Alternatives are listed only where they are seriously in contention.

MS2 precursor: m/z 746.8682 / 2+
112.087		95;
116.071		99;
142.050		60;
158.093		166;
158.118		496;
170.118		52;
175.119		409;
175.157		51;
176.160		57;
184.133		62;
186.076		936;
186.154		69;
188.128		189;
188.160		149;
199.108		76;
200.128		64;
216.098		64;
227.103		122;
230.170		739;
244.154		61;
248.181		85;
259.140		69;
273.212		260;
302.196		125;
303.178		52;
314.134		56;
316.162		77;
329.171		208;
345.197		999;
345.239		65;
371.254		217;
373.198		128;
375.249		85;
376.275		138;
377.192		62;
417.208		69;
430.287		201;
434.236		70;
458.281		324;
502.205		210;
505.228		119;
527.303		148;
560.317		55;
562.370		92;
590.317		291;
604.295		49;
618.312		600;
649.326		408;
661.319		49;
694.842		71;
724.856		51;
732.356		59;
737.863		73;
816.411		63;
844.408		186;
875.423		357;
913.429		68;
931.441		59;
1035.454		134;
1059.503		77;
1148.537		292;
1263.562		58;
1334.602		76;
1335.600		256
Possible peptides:
  [+229.1629]-DLC[+57.0215]PESQTGTR (high, 99%)
Chemical formula: C57[13C]4H102N17[15N]O23S; Monoisotopic mass: 1491.7190 Da; Precursor mass error: +1.9 ppm; Share of listed intensity explained: 55%; Cleavages seen: 7 of 10; Species: Mus musculus; Neutral mass: 1491.722 Da; Order not shown by the fragments: P4-E5, T8-T10
Annotated peaks: 112.087 immonium R-NH3, 158.093 y(1)-NH3, 175.119 y(1), 199.108 int PE-CO, 216.098 int SQ, 227.103 int PE, 230.170 cleaved tag, 259.140 y(2)-NH3, 314.134 int PES, 316.162 y(3)-NH3, 345.197 b(1), 417.208 y(4)-NH3, 430.287 a(2), 434.236 y(4), 458.281 b(2), 590.317 a(3), 618.312 b(3), 649.326 y(6), 737.863 precursor-H2O^2, 816.411 a(5), 844.408 b(5), 875.423 y(8), 913.429 b(6)-H2O, 931.441 b(6), 1035.454 y(9), 1059.503 b(7), 1148.537 y(10)

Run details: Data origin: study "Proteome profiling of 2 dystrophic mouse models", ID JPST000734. The material is from Mus musculus. Experimental condition: strain: C57BL/6 background; material: tibialis anterior muscle; health: mixed: healthy and Duchenne muscular dystrophy models; time: 16 weeks of age; multiplexed genotypes: wild type, mdx, mdx52 (3 mice each); fraction: IEF fraction 32. Digestion: trypsin. Instrument: Q Exactive; fragmentation: HCD.